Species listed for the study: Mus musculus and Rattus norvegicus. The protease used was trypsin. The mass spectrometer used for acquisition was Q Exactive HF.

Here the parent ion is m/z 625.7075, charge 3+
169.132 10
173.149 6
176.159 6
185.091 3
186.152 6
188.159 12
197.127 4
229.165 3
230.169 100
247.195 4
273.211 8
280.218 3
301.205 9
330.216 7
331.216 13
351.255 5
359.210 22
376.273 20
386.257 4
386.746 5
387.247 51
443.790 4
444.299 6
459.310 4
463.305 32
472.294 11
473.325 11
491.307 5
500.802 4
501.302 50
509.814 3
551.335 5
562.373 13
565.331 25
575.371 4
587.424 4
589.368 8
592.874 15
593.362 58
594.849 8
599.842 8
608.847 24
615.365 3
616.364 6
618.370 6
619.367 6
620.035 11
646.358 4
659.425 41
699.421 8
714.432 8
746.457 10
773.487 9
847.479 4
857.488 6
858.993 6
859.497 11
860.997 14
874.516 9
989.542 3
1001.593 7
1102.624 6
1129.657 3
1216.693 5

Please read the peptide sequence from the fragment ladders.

The precursor ion at m/z 625.7075 carries charge 3+, so its neutral mass is 1874.101 Da.

The y-ion series, read from the C-terminus, with a start of 19.018 (water plus a proton):
y1 376.273: +357.255 = K(+229.16)
y2 463.305: +87.032 = S
y3 562.373: +99.068 = V
y4 659.425: +97.052 = P
y5 746.457: +87.032 = S
y6 874.516: +128.059 = Q
y7 989.542: +115.026 = D
y8 1102.624: +113.082 = L/I
The gap from the last y ion to the whole peptide (MH+) is 772.48, which corresponds to possibly K(+229.16) + W, after taking off the terminal +229.16 (order not shown)

b series, read from the N-terminus, beginning at a proton (1.007):
b1 587.424: +586.417 = K(+229.16) with the terminal +229.16
b 773.487: +186.063 = possibly W, or A + D, or E + G (order not shown)
b 1001.593: +228.106 = possibly D + L/I, or E + V, or M + P (order not shown)
b 1129.657: +128.064 = Q
b 1216.693: +87.036 = S

From these steps alone: [+229.1629]-K[+229.1629][gap 186.063]LDQSPVSK[+229.1629]. I and L are not distinguished.

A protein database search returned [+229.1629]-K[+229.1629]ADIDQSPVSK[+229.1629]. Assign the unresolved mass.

AD accounts for the 186.063 gap (calc. 186.064).
Whole peptide: calculated 1874.108 Da, measured 1874.101.

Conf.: firm
Fragment annotation:
- 230.169: whole tag
- 387.247: b3^2
- 501.302: b5^2
- 659.425: y4
- 463.305: y2
- 565.331: b6^2
- 608.847: b7^2
- 376.273: y1
- 562.373: y3
- 620.035: precursor-NH3^3
- 169.132: int(PV-CO)
- 746.457: y5
- 773.487: b3
- 874.516: y6
- 599.842: b7-H2O^2
- 330.216: y4^2
- 1001.593: b5
- 857.488: y6-NH3
- 1102.624: y8
- 1216.693: b7
- 443.790: b4^2
- 587.424: b1
- 197.127: int(PV)
- 989.542: y7
- 1129.657: b6
- 185.091: int(SP)